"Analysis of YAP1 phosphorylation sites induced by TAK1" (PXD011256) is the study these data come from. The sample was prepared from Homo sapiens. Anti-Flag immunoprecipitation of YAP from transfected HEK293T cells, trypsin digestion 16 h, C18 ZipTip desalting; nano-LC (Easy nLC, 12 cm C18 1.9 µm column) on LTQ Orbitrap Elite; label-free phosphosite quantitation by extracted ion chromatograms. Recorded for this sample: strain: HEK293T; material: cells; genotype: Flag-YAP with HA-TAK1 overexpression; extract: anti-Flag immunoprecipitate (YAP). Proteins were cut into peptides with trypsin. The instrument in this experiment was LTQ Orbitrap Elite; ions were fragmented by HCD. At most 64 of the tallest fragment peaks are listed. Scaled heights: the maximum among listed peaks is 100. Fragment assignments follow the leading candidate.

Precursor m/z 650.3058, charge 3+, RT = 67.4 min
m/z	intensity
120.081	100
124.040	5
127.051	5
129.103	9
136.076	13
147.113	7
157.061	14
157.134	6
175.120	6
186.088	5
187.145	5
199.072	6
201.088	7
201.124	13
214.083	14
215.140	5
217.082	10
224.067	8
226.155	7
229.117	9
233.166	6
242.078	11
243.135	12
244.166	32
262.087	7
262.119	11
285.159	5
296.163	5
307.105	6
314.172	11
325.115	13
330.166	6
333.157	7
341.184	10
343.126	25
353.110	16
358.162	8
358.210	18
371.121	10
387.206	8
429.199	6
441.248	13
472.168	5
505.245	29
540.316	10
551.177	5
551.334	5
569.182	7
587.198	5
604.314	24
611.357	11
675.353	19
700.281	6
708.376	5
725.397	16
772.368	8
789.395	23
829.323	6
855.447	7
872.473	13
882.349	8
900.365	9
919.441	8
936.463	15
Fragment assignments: 120.081 is imm(F), 127.051 is a(2), 129.103 is y(1)-H2O, 147.113 is y(1), 186.088 is int NA, 199.072 is int SE-H2O, 201.088 is int EA, 201.124 is int DL-CO, 214.083 is a(3), 215.140 is int LE-CO, 217.082 is int SE, 224.067 is b(3)-H2O, 226.155 is y(2)-H2O, 229.117 is int DL, 242.078 is b(3), 243.135 is int LE, 244.166 is y(2), 262.087 is int M(+15.99)N, 262.119 is int FN, 285.159 is int NAV, 296.163 is int LEA-H2O, 314.172 is int LEA, 330.166 is int TDL, 333.157 is int FNA, 341.184 is y(3)-NH3, 343.126 is a(4), 353.110 is b(4)-H2O, 358.162 is int DLE, 358.210 is y(3), 371.121 is b(4), 429.199 is int DLEA, 441.248 is y(4)-CH4SO, 472.168 is b(5), 505.245 is y(4), 540.316 is y(5)-CH4SO, 569.182 is b(6)-H2O, 587.198 is b(6), 604.314 is y(5), 611.357 is y(6)-CH4SO, 675.353 is y(6), 700.281 is b(7), 725.397 is y(7)-CH4SO, 772.368 is y(7)-NH3, 789.395 is y(7), 829.323 is b(8), 882.349 is b(9)-H2O, 900.365 is b(9), 919.441 is y(8)-NH3, 936.463 is y(8)
Possible sequences:
- GD(-18.01)SETDLEALFNAVM(+15.99)NPK, 0.45
- GDS(-18.01)ETDLEALFNAVM(+15.99)NPK, 0.35
- another sequence or form, 0.20
Species: Homo sapiens; Precursor neutral mass: 1947.896 Da